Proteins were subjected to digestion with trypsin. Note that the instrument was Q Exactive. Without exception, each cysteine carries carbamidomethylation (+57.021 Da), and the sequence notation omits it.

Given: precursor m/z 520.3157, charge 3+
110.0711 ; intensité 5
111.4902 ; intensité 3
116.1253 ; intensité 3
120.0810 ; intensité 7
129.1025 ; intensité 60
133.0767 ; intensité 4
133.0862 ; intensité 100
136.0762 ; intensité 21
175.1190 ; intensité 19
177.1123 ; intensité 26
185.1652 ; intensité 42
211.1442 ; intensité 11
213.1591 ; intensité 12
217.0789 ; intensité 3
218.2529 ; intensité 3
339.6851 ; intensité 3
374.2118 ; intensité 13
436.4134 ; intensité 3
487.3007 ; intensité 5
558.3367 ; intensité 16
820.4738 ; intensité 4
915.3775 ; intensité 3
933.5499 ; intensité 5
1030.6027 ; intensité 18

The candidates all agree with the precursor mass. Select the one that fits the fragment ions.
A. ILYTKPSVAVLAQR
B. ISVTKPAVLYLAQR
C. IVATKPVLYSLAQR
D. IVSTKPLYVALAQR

Choice D (IVSTKPLYVALAQR).

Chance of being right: 0.99
Assignments:
- 185.1652: a2
- 136.0762: immonium Y
- 175.1190: y1
- 1030.6027: y9
- 558.3367: y5
- 374.2118: y3
- 213.1591: b2
- 211.1442: int. PL
- 487.3007: y4
- 933.5499: y8
- 820.4738: y7